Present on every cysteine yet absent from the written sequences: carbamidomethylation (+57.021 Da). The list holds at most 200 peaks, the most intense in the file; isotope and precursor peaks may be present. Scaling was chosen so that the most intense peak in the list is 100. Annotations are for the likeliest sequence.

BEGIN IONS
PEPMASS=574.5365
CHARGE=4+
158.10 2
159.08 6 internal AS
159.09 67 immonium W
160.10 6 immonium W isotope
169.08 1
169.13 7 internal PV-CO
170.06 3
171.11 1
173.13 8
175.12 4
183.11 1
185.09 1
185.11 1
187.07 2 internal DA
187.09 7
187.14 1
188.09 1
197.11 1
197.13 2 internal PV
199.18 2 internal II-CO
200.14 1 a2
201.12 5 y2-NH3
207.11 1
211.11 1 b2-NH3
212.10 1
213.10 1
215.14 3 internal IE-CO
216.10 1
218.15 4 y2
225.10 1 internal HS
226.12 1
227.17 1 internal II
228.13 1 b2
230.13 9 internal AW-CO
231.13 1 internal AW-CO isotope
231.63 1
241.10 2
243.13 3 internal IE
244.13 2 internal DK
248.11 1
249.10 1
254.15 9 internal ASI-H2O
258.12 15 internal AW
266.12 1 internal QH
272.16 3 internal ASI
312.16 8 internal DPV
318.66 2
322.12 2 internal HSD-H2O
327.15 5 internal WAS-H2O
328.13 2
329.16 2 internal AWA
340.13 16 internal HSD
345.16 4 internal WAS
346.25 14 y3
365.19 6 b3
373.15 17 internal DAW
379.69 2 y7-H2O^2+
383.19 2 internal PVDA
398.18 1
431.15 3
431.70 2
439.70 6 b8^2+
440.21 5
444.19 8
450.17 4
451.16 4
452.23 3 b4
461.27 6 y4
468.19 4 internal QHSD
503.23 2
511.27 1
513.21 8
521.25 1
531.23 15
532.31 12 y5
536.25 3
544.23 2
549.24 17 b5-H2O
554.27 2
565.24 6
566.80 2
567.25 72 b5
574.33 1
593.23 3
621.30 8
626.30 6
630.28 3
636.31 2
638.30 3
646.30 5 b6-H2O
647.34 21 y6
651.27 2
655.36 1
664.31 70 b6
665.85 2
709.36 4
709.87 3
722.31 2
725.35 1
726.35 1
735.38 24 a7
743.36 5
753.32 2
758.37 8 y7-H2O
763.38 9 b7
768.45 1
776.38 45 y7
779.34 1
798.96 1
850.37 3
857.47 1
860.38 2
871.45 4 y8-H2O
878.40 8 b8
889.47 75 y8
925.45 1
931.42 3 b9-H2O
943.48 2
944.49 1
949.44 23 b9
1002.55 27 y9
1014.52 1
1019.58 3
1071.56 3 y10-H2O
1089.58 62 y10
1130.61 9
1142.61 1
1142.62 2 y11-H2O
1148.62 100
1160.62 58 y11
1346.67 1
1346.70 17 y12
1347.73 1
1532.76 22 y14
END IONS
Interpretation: VQHSDPVDAWASIIEDADKAK (prob. 99%)
Formula: C100H155N27O35
Calculated monoisotopic mass: 2294.1179 Da
Precursor mass error: -0.4 ppm
Intensity explained: 74%
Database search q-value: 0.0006
Precursor neutral mass: 2294.117 Da
Order not shown by the fragments: V1-Q2, A20-K21

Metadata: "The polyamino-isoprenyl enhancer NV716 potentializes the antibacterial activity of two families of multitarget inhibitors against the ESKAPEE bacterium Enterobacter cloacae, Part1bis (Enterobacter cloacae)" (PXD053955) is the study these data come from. Organism: Enterobacter cloacae. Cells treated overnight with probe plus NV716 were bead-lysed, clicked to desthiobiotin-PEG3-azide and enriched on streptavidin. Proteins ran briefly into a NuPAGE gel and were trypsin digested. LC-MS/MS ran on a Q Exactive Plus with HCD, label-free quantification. Recorded for this sample: strain: ATCC 23355; material: cell lysate; extract: streptavidin enrichment of click-labelled proteins. Digested with trypsin. The instrument was Q Exactive Plus. Fragment peaks have been charge-reduced to 1+ wherever their charge could be determined.